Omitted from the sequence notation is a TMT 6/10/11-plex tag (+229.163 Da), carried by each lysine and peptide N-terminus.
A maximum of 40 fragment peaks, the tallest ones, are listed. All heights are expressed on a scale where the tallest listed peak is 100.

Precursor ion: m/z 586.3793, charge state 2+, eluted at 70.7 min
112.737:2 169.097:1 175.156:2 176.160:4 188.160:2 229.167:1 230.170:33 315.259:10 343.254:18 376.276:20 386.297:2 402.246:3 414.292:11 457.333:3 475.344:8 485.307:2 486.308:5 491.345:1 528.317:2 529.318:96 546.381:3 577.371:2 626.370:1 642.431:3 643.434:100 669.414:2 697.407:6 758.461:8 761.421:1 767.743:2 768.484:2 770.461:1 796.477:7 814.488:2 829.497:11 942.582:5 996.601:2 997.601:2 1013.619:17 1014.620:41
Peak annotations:
mz,ion
376.276,y(1)
475.344,y(2)
546.381,y(3)
643.434,y(4)
758.461,y(5)
829.497,y(6)
343.254,b(1)
414.292,b(2)
529.318,b(3)
626.370,b(4)
697.407,b(5)
796.477,b(6)
457.333,y(2)-H2O
315.259,a(1)
386.297,a(2)
669.414,a(5)
768.484,a(6)
577.371,parent-H2O^2+
169.097,PA internal
230.170,whole tag
Best hit: LADPAVK - high
Mods: only the fixed ones
Elemental formula: C48[13C]8H96N10[15N]2O14
Theoretical neutral mass: 1170.7378 Da
Backbone bonds with an ion: 6 of 6
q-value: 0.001
Observed mass: 1170.744 Da

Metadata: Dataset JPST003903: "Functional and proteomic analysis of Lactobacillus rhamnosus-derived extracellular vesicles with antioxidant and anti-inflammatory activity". Sample: Lacticaseibacillus rhamnosus. The sample: strain: BS-Pro-8 (KCTC 15876BP); material: bacterial vesicles (extracellular vesicles and cell-derived vesicles, pooled); method: TMT 6-plex, nano-LC C18, Orbitrap Exploris 480; tmt channels: extracellular vesicles and cell-derived vesicles. Protease used: trypsin. Fragmentation mode: HCD.